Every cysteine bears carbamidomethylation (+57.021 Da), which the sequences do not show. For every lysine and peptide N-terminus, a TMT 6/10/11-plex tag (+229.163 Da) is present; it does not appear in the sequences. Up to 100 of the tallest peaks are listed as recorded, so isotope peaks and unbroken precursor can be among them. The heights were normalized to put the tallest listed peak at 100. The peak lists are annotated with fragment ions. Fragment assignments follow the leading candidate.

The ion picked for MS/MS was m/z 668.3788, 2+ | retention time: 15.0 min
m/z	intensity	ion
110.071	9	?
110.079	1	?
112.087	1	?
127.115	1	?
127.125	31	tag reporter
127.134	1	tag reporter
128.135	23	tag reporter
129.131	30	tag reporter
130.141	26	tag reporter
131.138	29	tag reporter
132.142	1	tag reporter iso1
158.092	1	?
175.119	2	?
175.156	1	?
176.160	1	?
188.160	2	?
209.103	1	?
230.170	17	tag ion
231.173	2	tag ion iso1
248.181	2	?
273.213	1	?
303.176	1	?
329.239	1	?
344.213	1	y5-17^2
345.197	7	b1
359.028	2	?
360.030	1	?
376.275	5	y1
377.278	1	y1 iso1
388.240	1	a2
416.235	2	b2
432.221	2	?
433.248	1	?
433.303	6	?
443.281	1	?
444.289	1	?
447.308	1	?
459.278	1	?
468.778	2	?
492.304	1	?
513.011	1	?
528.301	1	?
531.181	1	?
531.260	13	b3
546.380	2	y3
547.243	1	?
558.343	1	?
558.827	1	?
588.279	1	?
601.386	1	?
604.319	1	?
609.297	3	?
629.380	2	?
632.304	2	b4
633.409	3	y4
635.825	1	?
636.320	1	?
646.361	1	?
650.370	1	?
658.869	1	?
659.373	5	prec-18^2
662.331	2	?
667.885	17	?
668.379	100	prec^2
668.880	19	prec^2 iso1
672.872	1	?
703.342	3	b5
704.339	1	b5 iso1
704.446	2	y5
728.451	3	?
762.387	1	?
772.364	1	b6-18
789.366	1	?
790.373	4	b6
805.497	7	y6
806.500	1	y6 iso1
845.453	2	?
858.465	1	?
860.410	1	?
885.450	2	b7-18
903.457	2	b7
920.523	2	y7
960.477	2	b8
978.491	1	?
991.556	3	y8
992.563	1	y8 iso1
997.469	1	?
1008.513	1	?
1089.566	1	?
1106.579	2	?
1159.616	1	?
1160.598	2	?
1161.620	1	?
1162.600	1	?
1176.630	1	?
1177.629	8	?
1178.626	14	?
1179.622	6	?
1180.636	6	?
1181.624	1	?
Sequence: DADTASLGK [high]
Modified residues: only the fixed ones; Molecular formula: C51[13C]8H100N12[15N]2O20; Theoretical neutral mass: 1334.7447 Da; Mass error: -1.3 ppm; Share of listed intensity explained: 73%; Cleavages seen: 8 of 8; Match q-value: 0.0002; Taxon: Gallus gallus; Stretches of unproven order: none

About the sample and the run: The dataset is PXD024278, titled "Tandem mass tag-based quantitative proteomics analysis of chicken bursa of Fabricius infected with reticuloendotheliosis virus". Organism(s): Gallus gallus. The study examines how reticuloendotheliosis virus infection changes the proteome of the chicken bursa of Fabricius over time. Uninfected control chickens were compared with chickens 7, 14, 21 and 28 days after intraperitoneal infection, three chickens per group, using TMT labelling with all groups pooled in each multiplexed set. Digest: trypsin. Instrument used: Q Exactive Plus. Fragmentation used: HCD.